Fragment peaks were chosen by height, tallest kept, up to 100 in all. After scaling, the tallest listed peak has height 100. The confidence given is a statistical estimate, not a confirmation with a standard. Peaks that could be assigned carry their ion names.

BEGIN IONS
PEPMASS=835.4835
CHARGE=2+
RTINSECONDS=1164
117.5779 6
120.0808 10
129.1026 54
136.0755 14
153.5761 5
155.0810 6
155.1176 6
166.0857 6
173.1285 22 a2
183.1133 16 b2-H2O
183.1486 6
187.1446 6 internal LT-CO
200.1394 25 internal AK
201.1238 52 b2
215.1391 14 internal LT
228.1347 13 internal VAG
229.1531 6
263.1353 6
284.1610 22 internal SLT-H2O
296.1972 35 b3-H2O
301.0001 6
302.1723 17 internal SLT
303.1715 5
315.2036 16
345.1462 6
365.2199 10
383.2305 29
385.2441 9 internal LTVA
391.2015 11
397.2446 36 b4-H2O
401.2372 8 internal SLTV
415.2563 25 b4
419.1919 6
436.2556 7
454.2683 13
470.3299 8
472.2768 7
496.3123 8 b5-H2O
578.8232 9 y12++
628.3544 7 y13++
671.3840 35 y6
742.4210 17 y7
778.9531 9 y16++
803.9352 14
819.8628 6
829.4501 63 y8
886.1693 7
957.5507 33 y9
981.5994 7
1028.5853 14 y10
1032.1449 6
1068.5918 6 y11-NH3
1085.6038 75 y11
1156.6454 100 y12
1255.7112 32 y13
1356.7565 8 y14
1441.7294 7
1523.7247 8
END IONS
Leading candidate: ISLTVAGAKSAPNRTAL [0.99]
Mods: none | Chemical formula: C72H128N22O23 | Calculated mass: 1668.9523 Da | Error: +0.1 ppm | Cleavages seen: 11 of 16 | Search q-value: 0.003 | Organism: Nitrospira moscoviensis | Residues the ladder does not order: P12-L17

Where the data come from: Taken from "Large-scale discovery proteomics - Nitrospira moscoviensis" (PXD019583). Species sampled: Nitrospira moscoviensis. Recorded for this sample: strain: M-1; genome: NZ_CP011801.1; material: cells; medium: NOB mineral salts medium with nitrite; setting: membrane bioreactor, steady state; extract: membrane protein fraction (DDM solubilised). Cleaved with chymotrypsin. Instrument used: Q Exactive.